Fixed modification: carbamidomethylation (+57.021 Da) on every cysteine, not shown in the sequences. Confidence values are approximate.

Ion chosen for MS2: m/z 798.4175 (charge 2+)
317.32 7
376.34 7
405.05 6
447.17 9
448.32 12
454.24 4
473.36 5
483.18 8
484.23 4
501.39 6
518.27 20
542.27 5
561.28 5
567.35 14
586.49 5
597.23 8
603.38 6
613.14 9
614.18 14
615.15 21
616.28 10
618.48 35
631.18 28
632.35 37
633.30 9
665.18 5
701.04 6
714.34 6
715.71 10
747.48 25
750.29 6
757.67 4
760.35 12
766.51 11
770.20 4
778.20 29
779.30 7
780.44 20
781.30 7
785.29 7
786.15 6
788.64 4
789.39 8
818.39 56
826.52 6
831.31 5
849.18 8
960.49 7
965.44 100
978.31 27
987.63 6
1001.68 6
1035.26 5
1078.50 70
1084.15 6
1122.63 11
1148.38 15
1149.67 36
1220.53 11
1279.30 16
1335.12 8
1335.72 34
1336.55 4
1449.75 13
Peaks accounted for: y3 (317.32) | b3 (376.34) | b4 (447.17) | y4 (448.32) | y9 2+ (483.18) | b5 (518.27) | y5 (561.28) | a6 (603.38) | b6-H2O (613.14) | y6 (618.48) | b6 (631.18) | y7 (747.48) | a7 (750.29) | b7-H2O (760.35) | b7 (778.20) | b7 isotope (779.30) | p-H2O 2+ (789.39) | y8 (818.39) | b8-H2O (831.31) | b8 (849.18) | b9-H2O (960.49) | y9 (965.44) | b9 (978.31) | b10 (1035.26) | y10 (1078.50) | b11 (1148.38) | y11 (1149.67) | y12 (1220.53) | b12 (1279.30) | y13 (1335.72) | b14 (1449.75)
Sequence: LM(ox)DAALFAEGLMGLK, 99%
Monoisotopic mass: 1594.8099 Da
Precursor mass error: +6.6 ppm
Matched intensity: 69%
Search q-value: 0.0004
Protein match: Acetate CoA-transferase YdiF (ydiF, A0A136WE04)
Taxon: Anaerotignum neopropionicum
Measured neutral mass: 1594.820 Da
Order not fixed by the main ion series: L1-M2, G13-L14

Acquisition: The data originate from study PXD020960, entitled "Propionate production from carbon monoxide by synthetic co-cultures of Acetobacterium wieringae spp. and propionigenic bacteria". Species in the dataset: Acetobacterium wieringae and Anaerotignum neopropionicum DSM 3847. Sample conditions: strain: Acetobacterium wieringae strain JM + Anaerotignum neopropionicum DSM 3847; material: cell pellet; treatment: carbon monoxide with 20 mM acetate; medium: basal medium with 1 mM formate, 0.1 g/L yeast extract, 20 mM acetate, CO/N2/CO2 (50:30:20) headspace; time: day 4; extract: SDS lysate, in-gel trypsin digest; fraction: gel slice 2. The proteins had been digested by trypsin. How were the spectra acquired? On LTQ Orbitrap, using CID. MS2 resolution: low (0.5 m/z tolerance).